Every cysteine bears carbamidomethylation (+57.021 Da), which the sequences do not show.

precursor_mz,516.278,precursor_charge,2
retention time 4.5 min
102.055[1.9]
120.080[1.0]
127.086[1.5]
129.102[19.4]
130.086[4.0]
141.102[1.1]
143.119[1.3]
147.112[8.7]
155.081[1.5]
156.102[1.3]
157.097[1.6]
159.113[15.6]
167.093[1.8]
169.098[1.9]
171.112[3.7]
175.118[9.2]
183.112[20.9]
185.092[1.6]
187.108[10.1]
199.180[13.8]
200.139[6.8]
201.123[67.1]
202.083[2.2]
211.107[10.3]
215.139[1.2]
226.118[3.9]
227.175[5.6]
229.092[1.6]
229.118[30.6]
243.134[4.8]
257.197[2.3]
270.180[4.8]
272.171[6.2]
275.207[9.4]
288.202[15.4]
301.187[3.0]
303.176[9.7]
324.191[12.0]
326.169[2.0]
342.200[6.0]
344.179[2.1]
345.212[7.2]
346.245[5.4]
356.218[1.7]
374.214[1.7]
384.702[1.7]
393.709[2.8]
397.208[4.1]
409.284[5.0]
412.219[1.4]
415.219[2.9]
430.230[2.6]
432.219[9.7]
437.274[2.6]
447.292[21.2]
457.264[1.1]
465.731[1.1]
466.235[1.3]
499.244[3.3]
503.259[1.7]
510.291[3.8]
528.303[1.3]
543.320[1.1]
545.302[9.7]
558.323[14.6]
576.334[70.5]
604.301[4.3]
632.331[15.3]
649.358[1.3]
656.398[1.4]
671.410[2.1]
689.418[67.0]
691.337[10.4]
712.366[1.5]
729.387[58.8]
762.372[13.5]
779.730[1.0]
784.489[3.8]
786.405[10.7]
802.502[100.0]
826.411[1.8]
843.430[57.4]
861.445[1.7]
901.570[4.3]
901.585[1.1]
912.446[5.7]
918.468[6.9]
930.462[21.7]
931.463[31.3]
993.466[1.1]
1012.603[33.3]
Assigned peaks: 175.118 y1; 303.176 y2; 374.214 y3; 503.259 y4; 604.301 y5; 691.337 y6; 762.372 y7; 861.445 y8; 918.468 y9; 171.112 b2; 270.180 b3; 843.430 y8-H2O; 143.119 a2; 102.055 immonium E
Sequences that fit:
  LGVASTEAQR | 0.99
Modified residues: none; Elemental formula: C42H74N14O16; Matched intensity: 13%

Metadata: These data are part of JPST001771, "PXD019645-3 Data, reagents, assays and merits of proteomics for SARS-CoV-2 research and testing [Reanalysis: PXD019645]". Experimental condition: material: cells. The peptides result from digestion with trypsin. Acquisition instrument: Orbitrap Fusion Lumos.